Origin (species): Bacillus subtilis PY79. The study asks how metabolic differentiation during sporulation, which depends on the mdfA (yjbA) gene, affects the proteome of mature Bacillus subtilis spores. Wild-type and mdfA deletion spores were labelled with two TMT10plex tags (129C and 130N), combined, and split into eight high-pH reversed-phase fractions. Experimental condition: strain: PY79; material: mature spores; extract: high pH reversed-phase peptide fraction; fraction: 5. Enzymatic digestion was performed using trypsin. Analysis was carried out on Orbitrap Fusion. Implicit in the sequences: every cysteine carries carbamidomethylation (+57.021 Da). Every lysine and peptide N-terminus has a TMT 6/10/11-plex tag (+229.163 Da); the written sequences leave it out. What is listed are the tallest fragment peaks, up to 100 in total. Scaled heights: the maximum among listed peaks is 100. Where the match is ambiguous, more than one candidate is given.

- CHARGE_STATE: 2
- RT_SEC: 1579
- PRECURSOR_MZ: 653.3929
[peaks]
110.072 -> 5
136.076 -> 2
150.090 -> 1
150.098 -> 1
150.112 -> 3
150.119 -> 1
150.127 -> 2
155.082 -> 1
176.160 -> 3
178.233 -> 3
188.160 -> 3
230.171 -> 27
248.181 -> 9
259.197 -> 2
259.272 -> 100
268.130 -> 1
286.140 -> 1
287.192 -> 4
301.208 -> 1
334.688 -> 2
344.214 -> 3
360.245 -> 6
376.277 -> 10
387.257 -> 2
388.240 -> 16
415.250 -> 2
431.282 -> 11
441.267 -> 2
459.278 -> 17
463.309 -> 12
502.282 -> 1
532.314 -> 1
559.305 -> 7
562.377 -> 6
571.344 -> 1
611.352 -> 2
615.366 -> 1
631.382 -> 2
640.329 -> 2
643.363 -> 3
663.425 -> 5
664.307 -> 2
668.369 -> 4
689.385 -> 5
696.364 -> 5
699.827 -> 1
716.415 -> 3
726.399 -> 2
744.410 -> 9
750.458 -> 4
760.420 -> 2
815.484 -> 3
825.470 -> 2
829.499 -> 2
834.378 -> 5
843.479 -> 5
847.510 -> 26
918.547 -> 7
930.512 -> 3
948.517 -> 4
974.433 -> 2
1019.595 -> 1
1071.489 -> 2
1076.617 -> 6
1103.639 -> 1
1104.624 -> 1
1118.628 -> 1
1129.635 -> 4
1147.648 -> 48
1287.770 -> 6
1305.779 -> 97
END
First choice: GTAPSTVSK
Posterior probability: 99%
Modified residues: only the fixed ones; Monoisotopic mass: 1304.7706 Da; Precursor mass error: +0.5 ppm; Explained intensity: 53%; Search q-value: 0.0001; Taxon: Bacillus subtilis; Order not fixed by the main ion series: none
Fragment matches: [(376.28, "y1+"), (463.31, "y2+"), (562.38, "y3+"), (663.43, "y4+"), (750.46, "y5+"), (847.51, "y6+"), (918.55, "y7+"), (1019.60, "y8+"), (287.19, "b1+"), (388.24, "b2+"), (459.28, "b3+"), (643.36, "b5+"), (744.41, "b6+"), (843.48, "b7+"), (930.51, "b8+"), (829.50, "y6-H2O+"), (415.25, "y6-H2O++"), (441.27, "b3-H2O+"), (726.40, "b6-H2O+"), (825.47, "b7-H2O+"), (259.20, "a1+"), (360.25, "a2+"), (431.28, "a3+"), (615.37, "a5+"), (716.42, "a6+"), (815.48, "a7+"), (1305.78, "precursor+"), (268.13, "internal PST-H2O"), (286.14, "internal PST"), (230.17, "whole tag")]